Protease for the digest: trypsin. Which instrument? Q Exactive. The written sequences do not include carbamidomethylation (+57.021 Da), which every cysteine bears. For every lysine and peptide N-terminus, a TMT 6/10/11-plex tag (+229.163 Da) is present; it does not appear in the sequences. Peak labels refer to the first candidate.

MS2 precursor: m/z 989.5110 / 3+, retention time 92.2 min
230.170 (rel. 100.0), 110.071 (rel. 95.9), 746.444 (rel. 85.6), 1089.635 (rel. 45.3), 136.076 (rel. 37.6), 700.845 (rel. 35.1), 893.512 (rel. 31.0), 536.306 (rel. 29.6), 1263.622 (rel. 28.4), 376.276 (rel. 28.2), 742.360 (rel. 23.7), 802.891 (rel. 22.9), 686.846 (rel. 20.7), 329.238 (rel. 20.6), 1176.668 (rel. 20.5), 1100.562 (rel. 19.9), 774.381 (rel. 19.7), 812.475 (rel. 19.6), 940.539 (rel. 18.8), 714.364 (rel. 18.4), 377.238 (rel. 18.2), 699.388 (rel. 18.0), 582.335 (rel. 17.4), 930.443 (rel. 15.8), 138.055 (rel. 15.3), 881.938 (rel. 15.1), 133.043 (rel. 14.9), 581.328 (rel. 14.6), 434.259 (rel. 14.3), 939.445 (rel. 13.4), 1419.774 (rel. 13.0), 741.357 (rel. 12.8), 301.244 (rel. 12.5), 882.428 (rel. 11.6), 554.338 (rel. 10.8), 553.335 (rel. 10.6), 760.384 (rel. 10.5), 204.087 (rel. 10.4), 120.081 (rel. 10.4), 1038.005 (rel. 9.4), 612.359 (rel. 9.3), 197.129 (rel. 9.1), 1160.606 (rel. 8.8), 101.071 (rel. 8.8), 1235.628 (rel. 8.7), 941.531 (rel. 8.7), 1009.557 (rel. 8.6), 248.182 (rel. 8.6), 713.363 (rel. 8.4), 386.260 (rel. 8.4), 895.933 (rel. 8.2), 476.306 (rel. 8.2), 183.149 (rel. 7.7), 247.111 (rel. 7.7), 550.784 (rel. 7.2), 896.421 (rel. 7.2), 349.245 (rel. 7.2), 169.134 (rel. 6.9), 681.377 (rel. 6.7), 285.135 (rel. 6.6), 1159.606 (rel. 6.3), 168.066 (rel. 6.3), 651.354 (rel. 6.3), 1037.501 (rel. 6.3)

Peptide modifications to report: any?
The answer is no.

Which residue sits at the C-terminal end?
The residue is lysine (K).

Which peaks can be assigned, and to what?
376.276	y1+
536.306	y2+
746.444	y4+
893.512	y5+
1089.635	y7+
1176.668	y8+
1419.774	y10+
329.238	b1+
386.260	b2+
612.359	b4+
699.388	b5+
812.475	b6+
940.539	b7+
1100.562	b8+
1263.622	b9+
700.845	b10++
774.381	b11++
802.891	b12++
895.933	b13++
939.445	b14++
1037.501	b16++
681.377	b5-H2O+
930.443	b14-H2O++
301.244	a1+
1235.628	a9+
169.134	internal PV-CO
197.129	internal PV
285.135	internal HF
554.338	internal PVFPI
714.364	internal PVFPIC
101.071	Q immonium
110.071	H immonium
120.081	F immonium
133.043	C(cam) immonium
136.076	Y immonium
230.170	cleaved tag
1038.005	b16++ isotope

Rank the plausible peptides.
VGPESIQCYHFGWSPVFPICK
Posterior probability: 99%

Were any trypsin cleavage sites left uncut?
None present.

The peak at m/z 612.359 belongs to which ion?
Identity of m/z 612.359: b4+ - the first 4 residues (VGPE), charge 1+.